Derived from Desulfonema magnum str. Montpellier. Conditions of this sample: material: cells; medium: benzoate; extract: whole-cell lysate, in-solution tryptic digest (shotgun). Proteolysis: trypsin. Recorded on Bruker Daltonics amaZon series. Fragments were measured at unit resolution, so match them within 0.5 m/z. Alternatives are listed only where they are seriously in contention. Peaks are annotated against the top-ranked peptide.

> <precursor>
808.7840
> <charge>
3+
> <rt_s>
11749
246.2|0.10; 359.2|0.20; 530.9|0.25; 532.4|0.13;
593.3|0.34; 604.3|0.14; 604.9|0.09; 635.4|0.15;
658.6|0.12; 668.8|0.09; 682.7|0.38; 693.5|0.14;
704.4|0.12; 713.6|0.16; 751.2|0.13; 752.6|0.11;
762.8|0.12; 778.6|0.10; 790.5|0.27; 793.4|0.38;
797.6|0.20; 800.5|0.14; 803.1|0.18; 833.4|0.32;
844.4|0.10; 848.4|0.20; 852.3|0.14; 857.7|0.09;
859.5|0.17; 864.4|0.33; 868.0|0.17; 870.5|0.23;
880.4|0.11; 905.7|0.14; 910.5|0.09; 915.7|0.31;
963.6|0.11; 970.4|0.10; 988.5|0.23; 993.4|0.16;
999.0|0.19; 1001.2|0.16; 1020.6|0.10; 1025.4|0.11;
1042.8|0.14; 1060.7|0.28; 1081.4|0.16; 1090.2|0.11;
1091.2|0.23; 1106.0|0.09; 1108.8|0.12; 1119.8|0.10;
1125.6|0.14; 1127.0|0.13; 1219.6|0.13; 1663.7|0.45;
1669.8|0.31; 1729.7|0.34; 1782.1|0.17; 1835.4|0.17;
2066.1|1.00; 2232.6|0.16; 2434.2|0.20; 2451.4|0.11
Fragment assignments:
- 246.2: y2
- 359.2: y3
- 593.3: y5
- 793.4: y7
- 864.4: y8
- 963.6: y9
- 1060.7: y10
- 530.9: y10^2+
- 604.3: y11^2+
- 1782.1: y16
- 1106.0: y20^2+
- 682.7: b12^2+
- 2066.1: b19
- 1090.2: b20^2+
- 1125.6: b21^2+
- 803.1: parent-H2O^3+
Peptide: TLEEIGYNVVVFPVAVTYAIAR
Match confidence: 0.99
Mods: none
Chemical formula: C114H178N26O32
Calculated mass: 2423.3100 Da
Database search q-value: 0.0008
Species: Desulfonema magnum
Neutral mass: 2423.330 Da
Residues the ladder does not order: T1-L2, E3-G6, Y7-V11, V16-T17, Y18-A19